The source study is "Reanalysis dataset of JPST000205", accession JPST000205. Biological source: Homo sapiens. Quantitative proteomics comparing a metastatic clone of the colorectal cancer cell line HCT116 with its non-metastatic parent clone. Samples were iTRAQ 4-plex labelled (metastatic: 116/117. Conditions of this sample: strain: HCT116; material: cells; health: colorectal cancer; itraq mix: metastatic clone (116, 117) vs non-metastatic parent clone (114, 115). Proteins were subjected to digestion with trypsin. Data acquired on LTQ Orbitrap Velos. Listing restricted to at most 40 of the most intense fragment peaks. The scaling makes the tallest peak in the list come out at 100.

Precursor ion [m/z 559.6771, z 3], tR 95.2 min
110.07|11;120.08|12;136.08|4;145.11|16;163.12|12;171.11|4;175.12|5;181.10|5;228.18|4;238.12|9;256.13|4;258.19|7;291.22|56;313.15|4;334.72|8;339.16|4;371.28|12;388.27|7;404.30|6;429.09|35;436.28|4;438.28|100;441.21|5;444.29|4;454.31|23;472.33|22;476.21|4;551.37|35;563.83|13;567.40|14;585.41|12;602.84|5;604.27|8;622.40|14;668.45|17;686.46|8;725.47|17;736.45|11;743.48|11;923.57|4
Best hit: [iTRAQ4plex]-IITLTGPTNAIFK[iTRAQ4plex] [high, 99%]
Theoretical neutral mass: 1676.0116 Da; Precursor error: -1.3 ppm; Explained intensity: 73%; Bonds covered: 11 of 12; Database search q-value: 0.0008; Protein's organism: Homo sapiens; Precursor neutral mass: 1676.009 Da; Residues whose order the peaks leave open: P7-T8
Peak annotations:
120.08  immonium F
145.11  cleaved tag
238.12  int TGP-H2O
256.13  int TGP
258.19  b1
291.22  y1
313.15  int PTN
371.28  b2
438.28  y2
454.31  b3-H2O
472.33  b3
551.37  y3
567.40  b4-H2O
585.41  b4
622.40  y4
668.45  b5-H2O
686.46  b5
725.47  b6-H2O
736.45  y5
743.48  b6
923.57  b8-H2O